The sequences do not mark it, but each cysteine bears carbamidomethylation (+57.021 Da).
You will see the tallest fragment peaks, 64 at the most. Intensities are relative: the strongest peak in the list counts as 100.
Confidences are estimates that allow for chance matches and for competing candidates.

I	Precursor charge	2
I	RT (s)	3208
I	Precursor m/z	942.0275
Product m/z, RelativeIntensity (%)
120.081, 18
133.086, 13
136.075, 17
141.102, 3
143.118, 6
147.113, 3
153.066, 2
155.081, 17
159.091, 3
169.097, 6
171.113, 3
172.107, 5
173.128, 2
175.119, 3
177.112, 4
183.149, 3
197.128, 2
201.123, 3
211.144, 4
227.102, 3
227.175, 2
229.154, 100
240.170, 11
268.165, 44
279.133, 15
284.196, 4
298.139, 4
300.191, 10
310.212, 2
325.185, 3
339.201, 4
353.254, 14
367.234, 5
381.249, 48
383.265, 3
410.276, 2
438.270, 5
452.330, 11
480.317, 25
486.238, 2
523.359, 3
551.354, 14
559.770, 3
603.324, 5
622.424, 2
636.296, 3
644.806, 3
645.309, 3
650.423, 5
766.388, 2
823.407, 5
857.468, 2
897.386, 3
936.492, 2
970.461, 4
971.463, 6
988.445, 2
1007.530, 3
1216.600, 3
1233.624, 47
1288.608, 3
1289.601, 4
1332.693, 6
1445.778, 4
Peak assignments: {"y2-NH3": 229.154, "int. PGIL": 381.249, "y11": 1233.624, "b3": 268.165, "int. PGILV": 480.317, "int. PG": 155.081, "Imm-Y": 136.075, "b6": 551.354, "a3": 240.170, "y12": 1332.693, "a2": 143.118, "y7": 823.407, "b7": 650.423, "int. VPGI": 367.234, "b5": 438.270, "y5": 603.324, "y13": 1445.778, "int. GIL": 284.196, "int. PEA": 298.139, "a6": 523.359, "y9": 1007.530, "int. PE": 227.102, "b2": 171.113, "b4": 325.185, "Imm-W": 159.091, "y1": 147.113, "int. GILV": 383.265, "y11-NH3": 1216.600, "int. VP": 197.128, "a7": 622.424, "y8": 936.492, "y6": 766.388, "int. LVP": 310.212, "int. IL": 227.175, "a5": 410.276}
Candidate: AVPGILVPEALGYGNWVK (confidence 99%)
Formula: C90H139N21O23
Bonds covered: 12 of 17
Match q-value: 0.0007
Protein match: Chlorophyll a-b binding protein 6, chloroplastic (LHCA1, Q01667)
Precursor neutral mass: 1882.040 Da
Order not fixed by the main ion series: A1-V2, P8-E9, G14-V17

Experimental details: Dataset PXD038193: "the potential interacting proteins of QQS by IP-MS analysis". The sample analysed here came from Arabidopsis thaliana. Conditions of this sample: material: anthers; time: flower stage 12-15; genotype: QQS overexpression (35S:QQS-Flag); extract: anti-FLAG immunoprecipitation. Enzyme: trypsin. Instrument and fragmentation method: LTQ, HCD.